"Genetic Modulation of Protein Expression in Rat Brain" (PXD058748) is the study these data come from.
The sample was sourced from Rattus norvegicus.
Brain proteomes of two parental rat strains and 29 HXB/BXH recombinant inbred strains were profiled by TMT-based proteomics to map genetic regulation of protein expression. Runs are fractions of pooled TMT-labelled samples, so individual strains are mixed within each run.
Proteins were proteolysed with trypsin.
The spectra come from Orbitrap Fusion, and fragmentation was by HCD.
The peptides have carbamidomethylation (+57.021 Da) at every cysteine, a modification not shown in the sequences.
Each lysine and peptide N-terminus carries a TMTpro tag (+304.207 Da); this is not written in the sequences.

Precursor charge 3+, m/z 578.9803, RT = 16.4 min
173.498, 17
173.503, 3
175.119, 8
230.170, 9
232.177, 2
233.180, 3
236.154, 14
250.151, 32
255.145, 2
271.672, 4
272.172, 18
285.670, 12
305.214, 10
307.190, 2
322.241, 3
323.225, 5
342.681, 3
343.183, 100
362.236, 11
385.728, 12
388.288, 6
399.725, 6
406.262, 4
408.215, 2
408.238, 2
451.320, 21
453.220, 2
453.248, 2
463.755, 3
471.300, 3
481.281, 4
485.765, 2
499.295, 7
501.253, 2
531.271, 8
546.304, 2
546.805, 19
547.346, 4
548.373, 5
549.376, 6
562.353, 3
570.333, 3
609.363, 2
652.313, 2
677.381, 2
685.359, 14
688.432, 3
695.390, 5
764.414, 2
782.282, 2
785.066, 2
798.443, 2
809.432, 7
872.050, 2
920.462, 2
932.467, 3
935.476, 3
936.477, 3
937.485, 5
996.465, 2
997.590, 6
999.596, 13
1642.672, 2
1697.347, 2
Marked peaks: y1 = 451.32, y3 = 695.39, y4 = 809.43, y5 = 937.49, b1 = 362.24, b2 = 499.30, b2(2+) = 250.15, b3 = 570.33, b3(2+) = 285.67, b4 = 685.36, b4(2+) = 343.18, b5 = 798.44, b5(2+) = 399.73, b6(2+) = 463.76, y2-H2O = 562.35, y3-H2O = 677.38, y5-NH3 = 920.46, b2-H2O = 481.28, a2 = 471.30, cleaved tag = 305.21
Proposed peptides:
  GHADIQNDEK (almost certain)
Modifications: only the fixed ones | Calculated mass: 1733.9194 Da | Residues whose order the peaks leave open: D8-E9